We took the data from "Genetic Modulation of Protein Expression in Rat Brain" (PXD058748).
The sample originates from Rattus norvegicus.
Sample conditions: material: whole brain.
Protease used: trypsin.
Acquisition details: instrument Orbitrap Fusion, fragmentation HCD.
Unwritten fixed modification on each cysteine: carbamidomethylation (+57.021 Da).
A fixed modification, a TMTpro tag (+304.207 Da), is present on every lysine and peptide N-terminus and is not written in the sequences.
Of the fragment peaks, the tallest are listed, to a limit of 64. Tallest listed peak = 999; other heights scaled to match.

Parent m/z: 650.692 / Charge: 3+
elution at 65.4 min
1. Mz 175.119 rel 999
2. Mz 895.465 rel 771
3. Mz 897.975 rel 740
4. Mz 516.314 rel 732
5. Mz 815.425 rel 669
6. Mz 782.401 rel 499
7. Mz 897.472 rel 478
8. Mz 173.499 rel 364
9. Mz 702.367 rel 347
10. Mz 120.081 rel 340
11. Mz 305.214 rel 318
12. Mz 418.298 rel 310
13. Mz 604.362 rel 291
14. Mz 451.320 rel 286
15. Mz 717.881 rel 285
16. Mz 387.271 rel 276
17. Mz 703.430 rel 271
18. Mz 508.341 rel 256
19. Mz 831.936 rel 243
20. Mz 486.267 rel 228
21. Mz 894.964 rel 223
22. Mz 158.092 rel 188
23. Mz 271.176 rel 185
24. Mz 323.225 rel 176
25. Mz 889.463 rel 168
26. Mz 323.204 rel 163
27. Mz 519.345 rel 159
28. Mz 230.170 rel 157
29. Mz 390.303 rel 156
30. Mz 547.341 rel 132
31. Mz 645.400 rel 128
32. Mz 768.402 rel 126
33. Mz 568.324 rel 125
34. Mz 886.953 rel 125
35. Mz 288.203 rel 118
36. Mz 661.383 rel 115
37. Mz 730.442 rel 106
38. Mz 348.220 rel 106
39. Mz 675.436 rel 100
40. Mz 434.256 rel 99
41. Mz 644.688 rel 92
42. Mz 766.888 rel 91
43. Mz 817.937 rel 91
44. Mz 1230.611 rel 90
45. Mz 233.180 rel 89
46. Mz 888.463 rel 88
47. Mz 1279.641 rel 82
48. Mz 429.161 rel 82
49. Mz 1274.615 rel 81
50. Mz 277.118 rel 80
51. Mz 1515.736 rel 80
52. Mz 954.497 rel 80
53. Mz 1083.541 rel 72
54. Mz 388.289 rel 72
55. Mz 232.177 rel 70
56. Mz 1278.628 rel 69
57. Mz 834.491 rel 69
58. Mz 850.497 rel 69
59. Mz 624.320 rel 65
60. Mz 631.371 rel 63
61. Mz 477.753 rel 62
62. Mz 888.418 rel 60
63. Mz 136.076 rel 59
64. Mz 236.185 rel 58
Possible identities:
  IEGVFERPSDEVIR | 0.99
Modifications: only the fixed ones
Theoretical neutral mass: 1949.0543 Da
Backbone bonds with an ion: 11 of 13
Source protein: Inositol-tetrakisphosphate 1-kinase (Itpk1, A0A0G2K7L4)
Species: Rattus norvegicus
Precursor neutral mass: 1949.054 Da
Order not fixed by the main ion series: P8-D10
Peak annotations: y_1 (175.119) | y_2 (288.203) | y_3 (387.271) | y_4 (516.314) | y_7 (815.425) | y_8++ (486.267) | y_10++ (624.320) | y_12++ (702.367) | y_13++ (766.888) | b_1 (418.298) | b_2 (547.341) | b_3 (604.362) | b_4 (703.430) | b_5 (850.497) | b_7++ (568.324) | b_10++ (717.881) | b_11++ (782.401) | b_12++ (831.936) | y_1-NH3 (158.092) | y_2-NH3 (271.176) | y_8-NH3 (954.497) | y_8-NH3++ (477.753) | y_9-NH3 (1083.541) | y_10-NH3 (1230.611) | y_13-NH3 (1515.736) | a_1 (390.303) | a_2 (519.345) | a_4 (675.436) | p-H2O+++ (644.688) | internal FE (277.118) | internal PSDE (429.161) | imm(F) (120.081) | cleaved tag (305.214)